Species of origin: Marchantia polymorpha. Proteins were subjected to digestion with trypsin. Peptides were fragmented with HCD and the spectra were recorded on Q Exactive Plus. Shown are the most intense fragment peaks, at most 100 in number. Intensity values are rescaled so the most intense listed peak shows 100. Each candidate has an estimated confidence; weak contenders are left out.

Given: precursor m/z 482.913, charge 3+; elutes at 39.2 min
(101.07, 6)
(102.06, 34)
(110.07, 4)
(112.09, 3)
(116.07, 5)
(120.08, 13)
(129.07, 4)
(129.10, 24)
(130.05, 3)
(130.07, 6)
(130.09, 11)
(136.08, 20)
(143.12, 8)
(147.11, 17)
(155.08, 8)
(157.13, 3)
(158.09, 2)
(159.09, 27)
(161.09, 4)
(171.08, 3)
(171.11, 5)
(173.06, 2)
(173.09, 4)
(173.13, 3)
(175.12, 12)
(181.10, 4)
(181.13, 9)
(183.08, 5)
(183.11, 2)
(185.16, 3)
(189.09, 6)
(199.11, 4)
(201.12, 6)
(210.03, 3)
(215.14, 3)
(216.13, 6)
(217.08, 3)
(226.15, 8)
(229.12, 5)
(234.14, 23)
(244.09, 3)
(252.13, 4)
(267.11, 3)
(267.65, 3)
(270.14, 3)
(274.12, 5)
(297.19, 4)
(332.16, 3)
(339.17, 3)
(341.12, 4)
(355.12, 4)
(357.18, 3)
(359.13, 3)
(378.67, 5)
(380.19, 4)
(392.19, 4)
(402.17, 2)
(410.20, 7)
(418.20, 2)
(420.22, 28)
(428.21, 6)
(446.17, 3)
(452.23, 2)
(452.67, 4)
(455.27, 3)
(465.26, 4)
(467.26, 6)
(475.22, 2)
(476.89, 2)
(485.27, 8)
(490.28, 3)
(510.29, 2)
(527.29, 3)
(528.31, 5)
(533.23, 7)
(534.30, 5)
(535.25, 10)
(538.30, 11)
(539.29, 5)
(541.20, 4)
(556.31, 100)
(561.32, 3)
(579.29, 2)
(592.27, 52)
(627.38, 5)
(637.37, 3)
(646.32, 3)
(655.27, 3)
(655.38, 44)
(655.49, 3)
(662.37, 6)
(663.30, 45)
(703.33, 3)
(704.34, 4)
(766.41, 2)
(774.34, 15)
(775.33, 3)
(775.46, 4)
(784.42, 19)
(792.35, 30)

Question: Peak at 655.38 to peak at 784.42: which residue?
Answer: A residue mass of 129.04, that of glutamate (E), matches the observed gap of 129.04.

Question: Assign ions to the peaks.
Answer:
* 101.07 = int(AG-CO)
* 102.06 = E immonium
* 129.07 = int(AG)
* 129.10 = y1-H2O
* 130.09 = y1-NH3
* 143.12 = int(AV-CO)
* 147.11 = y1
* 155.08 = int(TA-H2O)
* 159.09 = W immonium
* 171.11 = int(AV)
* 173.06 = int(GD)
* 173.09 = int(TA)
* 181.10 = int(PT-H2O)
* 199.11 = int(PT)
* 201.12 = int(VE-CO)
* 216.13 = y2-H2O
* 226.15 = b2
* 229.12 = int(VE)
* 234.14 = y2
* 244.09 = int(AGD)
* 270.14 = b6-NH3++
* 274.12 = int(WS)
* 332.16 = y6++
* 357.18 = int(PTAS)
* 359.13 = int(GDW)
* 420.22 = y3
* 428.21 = int(PTASA)
* 446.17 = int(GDWS)
* 467.26 = b5-H2O
* 485.27 = b5
* 528.31 = a6
* 535.25 = y4
* 538.30 = b6-H2O
* 556.31 = b6
* 592.27 = y5
* 627.38 = a7
* 637.37 = b7-H2O
* 655.38 = b7
* 663.30 = y6
* 766.41 = b8-H2O
* 774.34 = y7-H2O
* 784.42 = b8
* 792.35 = y7

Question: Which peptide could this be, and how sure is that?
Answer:
1) KPTASAVEAGDWSK	firm

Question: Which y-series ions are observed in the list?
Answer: y1, y2, y3, y4, y5, y6 and y7.

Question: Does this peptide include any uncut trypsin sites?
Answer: Missed cleavages: none.

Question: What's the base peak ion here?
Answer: Identity of m/z 556.31: b6 - the first 6 residues (KPTASA), charge 1+.

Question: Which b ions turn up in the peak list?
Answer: b2, b5, b6, b7 and b8.